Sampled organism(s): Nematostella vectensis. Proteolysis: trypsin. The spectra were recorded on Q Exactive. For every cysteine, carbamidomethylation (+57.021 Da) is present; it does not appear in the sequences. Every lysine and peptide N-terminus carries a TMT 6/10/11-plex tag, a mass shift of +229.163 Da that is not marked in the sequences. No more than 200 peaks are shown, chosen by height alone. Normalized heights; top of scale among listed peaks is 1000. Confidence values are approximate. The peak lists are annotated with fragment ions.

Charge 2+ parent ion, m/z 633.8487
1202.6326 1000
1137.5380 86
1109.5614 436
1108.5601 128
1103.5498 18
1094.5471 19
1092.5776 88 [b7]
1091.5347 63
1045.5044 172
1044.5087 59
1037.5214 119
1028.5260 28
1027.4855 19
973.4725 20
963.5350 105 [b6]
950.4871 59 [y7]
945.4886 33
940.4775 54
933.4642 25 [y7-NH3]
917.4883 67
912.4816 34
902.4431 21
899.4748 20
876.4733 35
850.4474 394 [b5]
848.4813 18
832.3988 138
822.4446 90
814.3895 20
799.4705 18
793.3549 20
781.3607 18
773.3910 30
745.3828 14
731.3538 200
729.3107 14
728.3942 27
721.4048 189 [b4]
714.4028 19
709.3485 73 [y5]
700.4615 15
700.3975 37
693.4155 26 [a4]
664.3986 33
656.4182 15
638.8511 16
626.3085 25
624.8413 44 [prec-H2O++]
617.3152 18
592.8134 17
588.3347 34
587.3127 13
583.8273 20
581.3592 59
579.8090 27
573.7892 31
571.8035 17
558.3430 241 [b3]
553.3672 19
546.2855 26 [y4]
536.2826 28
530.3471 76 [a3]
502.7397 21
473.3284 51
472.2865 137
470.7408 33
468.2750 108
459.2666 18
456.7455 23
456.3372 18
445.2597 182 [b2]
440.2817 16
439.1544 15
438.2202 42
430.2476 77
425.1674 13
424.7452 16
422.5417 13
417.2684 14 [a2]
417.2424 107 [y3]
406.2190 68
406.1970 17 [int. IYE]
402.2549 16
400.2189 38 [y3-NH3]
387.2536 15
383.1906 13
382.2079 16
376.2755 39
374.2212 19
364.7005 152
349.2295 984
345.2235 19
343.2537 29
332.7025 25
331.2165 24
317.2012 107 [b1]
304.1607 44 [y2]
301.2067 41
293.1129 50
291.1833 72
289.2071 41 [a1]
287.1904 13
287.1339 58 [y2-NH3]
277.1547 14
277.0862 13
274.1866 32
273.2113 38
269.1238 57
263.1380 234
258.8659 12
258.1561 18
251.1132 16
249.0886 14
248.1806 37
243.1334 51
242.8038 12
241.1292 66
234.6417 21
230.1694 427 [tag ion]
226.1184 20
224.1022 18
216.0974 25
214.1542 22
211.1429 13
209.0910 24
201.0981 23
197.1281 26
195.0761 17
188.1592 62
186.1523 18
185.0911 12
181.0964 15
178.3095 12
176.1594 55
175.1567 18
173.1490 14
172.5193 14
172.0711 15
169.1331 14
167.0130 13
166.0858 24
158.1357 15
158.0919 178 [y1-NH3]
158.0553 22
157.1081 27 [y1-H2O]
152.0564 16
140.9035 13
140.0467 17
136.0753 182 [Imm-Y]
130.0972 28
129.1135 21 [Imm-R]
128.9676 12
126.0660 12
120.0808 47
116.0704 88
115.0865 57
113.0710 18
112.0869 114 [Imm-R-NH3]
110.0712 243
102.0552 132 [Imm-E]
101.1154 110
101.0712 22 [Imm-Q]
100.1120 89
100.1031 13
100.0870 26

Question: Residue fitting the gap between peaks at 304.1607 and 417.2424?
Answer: With a residue mass of 113.0841, leucine or isoleucine (L/I) matches the gap of 113.0817.

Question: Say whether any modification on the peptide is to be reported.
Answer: No.

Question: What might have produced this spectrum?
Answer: {"SQIYELER": "99%"}